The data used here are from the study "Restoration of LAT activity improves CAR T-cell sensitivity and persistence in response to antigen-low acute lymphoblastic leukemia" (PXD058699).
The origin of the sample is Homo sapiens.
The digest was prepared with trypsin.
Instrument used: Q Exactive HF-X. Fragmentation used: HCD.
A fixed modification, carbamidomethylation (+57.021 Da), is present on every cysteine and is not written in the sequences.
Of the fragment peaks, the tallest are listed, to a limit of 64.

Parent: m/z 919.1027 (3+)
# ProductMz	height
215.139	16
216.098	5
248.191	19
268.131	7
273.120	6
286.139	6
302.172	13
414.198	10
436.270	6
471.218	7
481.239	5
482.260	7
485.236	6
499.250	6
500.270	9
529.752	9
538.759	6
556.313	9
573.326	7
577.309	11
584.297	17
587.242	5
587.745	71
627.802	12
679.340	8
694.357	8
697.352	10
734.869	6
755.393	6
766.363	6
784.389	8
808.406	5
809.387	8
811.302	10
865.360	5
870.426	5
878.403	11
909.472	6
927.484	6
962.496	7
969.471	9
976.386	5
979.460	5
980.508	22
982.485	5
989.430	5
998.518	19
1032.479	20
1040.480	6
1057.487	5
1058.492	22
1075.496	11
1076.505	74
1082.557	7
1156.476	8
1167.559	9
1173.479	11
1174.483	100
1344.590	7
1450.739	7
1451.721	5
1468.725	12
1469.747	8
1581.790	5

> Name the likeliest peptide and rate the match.
TLSPTPASATAPTSQGIPTS[Phospho]DEESTPK[Label:2H(4)]
ID confidence: 0.98

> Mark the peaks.
248.191 [y2], 436.270 [y4], 694.357 [y6], 809.387 [y7], 976.386 [y8], 1174.483 [y10], 587.745 [y10^2], 1344.590 [y12], 215.139 [b2], 302.172 [b3], 500.270 [b5], 755.393 [b8], 927.484 [b10], 998.518 [b11], 1468.725 [b16], 878.403 [y8-H3PO4], 979.460 [y9-H3PO4], 1076.505 [y10-H3PO4], 1156.476 [y10-H2O], 538.759 [y10-H3PO4^2], 482.260 [b5-H2O], 909.472 [b10-H2O], 980.508 [b11-H2O], 216.098 [int SQ], 268.131 [int SPT-H2O], 273.120 [int SQG], 286.139 [int SPT], 414.198 [int PTSQ], 471.218 [int PTSQG], 499.250 [int PASATA]

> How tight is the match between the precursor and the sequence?
m/z (calc) = 919.1002; error = +2.8 ppm.